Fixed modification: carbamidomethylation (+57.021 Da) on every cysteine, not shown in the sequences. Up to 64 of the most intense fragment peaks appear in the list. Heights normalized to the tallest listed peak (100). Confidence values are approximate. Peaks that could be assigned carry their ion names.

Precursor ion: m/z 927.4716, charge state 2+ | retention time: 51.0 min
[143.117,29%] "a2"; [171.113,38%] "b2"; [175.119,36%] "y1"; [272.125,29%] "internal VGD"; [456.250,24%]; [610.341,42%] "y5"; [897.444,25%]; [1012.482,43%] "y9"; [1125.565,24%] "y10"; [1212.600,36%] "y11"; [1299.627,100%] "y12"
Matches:
1. VAVGDISSLDTADHNAIR (0.90)
Modified residues: none
Molecular formula: C77H128N24O29
Precursor error: +0.4 ppm
Share of listed intensity explained: 88%
Cleavages seen: 7 of 17
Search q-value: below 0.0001
Precursor neutral mass: 1852.929 Da

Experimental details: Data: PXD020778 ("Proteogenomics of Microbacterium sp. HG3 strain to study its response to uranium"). organism=Microbacterium sp. Experimental condition: strain: HG3. The enzyme used for digestion was trypsin. Spectra were acquired on Q Exactive HF.